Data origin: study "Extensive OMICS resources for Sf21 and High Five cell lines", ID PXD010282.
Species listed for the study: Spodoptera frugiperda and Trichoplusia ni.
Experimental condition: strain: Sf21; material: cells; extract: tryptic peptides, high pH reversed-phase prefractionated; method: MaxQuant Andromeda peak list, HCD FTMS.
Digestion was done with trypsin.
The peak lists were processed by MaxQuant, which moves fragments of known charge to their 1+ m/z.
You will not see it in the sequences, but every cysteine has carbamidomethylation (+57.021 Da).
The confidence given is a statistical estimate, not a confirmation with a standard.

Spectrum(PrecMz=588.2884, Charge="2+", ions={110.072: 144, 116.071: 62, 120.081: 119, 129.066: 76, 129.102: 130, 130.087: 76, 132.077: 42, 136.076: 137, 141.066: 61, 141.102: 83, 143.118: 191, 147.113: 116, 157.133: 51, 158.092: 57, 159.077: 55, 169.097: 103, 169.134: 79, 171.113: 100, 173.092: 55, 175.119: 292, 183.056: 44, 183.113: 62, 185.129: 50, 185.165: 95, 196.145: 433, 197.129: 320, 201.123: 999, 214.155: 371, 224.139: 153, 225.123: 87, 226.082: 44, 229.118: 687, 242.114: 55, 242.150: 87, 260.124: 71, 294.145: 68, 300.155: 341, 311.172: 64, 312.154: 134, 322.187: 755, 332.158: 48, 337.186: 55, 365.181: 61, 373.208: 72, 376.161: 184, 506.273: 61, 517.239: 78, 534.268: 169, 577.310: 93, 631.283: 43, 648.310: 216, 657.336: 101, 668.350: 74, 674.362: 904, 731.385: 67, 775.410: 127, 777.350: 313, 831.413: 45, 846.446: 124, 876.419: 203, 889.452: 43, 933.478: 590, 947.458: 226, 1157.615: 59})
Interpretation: DLAVENPDFR, probability 99%
Modifications: none
Elemental formula: C51H78N14O18
Calculated monoisotopic mass: 1174.5619 Da
Cleavages seen: 7 of 9
Protein: Probable ribonuclease ZC3H12D isoform X1 (LOC118271781, A0A9R0D860)
Species: Spodoptera frugiperda
Residues the ladder does not order: D1-L2, P7-D8
Peak annotations: F immonium = 120.081 | internal AV-28 = 143.118 | internal LA-28 = 157.133 | y1-17 = 158.092 | internal AV = 171.113 | y1 = 175.119 | internal LA = 185.129 | a2 = 201.123 | b2 = 229.118 | b3 = 300.155 | y2 = 322.187 | y4-17 = 517.239 | y4 = 534.268 | y5-17 = 631.283 | y5 = 648.310 | y6 = 777.350 | y7 = 876.419 | y8 = 947.458